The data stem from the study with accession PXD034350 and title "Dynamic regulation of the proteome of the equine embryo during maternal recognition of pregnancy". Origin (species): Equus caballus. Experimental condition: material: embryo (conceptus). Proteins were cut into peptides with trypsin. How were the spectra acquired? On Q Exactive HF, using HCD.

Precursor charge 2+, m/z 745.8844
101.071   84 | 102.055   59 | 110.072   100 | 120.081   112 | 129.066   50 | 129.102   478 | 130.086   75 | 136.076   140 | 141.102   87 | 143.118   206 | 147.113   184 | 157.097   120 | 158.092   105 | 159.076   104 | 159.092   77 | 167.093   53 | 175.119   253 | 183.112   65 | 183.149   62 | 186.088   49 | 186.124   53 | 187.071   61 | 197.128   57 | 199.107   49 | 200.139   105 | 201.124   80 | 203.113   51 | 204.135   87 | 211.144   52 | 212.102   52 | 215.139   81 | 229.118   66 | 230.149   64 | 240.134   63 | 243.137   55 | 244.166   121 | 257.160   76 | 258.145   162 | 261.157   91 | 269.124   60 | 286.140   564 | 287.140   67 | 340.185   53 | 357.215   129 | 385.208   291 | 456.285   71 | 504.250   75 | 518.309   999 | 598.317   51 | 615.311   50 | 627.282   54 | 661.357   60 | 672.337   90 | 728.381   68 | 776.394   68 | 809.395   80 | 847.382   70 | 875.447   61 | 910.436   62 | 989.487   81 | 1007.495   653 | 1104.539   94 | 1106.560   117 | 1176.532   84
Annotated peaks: 147.113 -> y1 +K, 615.311 -> y5, 672.337 -> y6 +G, 809.395 -> y7 +H, 910.436 -> y8 +T, 1007.495 -> y9 +P, 504.250 -> y9(2+), 1106.560 -> y10 +V, 157.097 -> b2 +VG, 286.140 -> b3 +E, 385.208 -> b4 +V, 130.086 -> y1-NH3, 989.487 -> y9-H2O, 129.102 -> a2, 258.145 -> a3, 357.215 -> a4, 159.076 -> internal-GE-CO, 187.071 -> internal-GE, 197.128 -> internal-VP, 199.107 -> internal-PT, 201.124 -> internal-EV-CO, 229.118 -> internal-EV, 102.055 -> immonium E, 110.072 -> immonium H, 120.081 -> immonium F
Proposed sequence: VGEVVPTHGFSSFK (prob. 99%)
Modifications: none | Chemical formula: C69H103N17O20 | Calculated monoisotopic mass: 1489.7565 Da | Mass error: -1.5 ppm | Cleavages seen: 9 of 13 | Organism: Equus caballus | Residues the ladder does not order: V1-G2, F10-F13